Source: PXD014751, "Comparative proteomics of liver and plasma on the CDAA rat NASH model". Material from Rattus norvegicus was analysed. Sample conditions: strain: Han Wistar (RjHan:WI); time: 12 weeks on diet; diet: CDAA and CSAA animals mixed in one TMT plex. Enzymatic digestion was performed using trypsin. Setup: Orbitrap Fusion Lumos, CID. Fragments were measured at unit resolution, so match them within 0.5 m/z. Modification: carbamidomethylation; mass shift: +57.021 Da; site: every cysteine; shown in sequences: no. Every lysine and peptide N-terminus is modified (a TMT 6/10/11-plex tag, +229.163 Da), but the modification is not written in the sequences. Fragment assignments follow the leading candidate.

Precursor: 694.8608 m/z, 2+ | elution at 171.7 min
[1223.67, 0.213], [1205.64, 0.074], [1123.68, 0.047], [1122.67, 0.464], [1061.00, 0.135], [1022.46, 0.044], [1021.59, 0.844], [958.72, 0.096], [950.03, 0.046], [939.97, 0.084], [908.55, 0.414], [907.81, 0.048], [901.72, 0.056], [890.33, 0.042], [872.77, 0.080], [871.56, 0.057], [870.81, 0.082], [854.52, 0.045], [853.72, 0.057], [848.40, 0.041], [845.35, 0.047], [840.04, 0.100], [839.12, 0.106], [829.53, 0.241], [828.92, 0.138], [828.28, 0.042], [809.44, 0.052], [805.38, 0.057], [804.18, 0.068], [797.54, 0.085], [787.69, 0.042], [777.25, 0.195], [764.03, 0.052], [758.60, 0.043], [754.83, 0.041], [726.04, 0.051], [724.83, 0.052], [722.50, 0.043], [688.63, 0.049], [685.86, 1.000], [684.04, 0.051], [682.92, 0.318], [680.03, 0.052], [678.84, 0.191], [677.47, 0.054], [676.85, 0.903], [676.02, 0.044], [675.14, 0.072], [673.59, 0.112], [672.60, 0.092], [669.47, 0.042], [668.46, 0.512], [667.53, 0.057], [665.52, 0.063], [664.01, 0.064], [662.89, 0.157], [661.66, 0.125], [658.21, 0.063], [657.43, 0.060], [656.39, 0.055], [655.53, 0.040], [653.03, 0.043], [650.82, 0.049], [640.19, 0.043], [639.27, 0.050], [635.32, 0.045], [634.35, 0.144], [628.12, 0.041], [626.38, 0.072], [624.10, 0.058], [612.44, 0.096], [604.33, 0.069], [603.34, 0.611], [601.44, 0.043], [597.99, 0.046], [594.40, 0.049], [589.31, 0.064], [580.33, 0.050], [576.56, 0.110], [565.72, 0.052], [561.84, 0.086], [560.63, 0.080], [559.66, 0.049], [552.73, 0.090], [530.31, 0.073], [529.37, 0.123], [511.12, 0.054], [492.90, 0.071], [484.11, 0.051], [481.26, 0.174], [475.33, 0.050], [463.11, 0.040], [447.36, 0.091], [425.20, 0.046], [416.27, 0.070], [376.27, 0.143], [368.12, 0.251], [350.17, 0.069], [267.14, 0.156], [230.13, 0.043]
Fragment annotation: y2 +TM[Oxidation] at 267.14, y3 +T at 368.12, y4 +L at 481.26, y5 +V at 580.33, b4 at 722.50, b5 +S at 809.44, b6 +V at 908.55, b7 +L at 1021.59, b8 +T at 1122.67, b9 +T at 1223.67, y3-H2O at 350.17, b9-H2O at 1205.64, precursor-H2O++ at 685.86, b7 M+1 at 1022.46, b8 M+1 at 1123.68
Proposed sequence: LYSESVLTTM[Oxidation]
Chance of being right: 99%
Mods: oxidation on M10
Theoretical neutral mass: 1387.7108 Da
Precursor mass error: -2.7 ppm
Bond coverage: 6 of 9
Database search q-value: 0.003
From protein: Glucokinase regulatory protein (Gckr, Q07071)
Protein's organism: Rattus norvegicus
Precursor neutral mass: 1387.707 Da
Cleavage: one end was not made by the enzyme
Order not shown by the fragments: L1-E4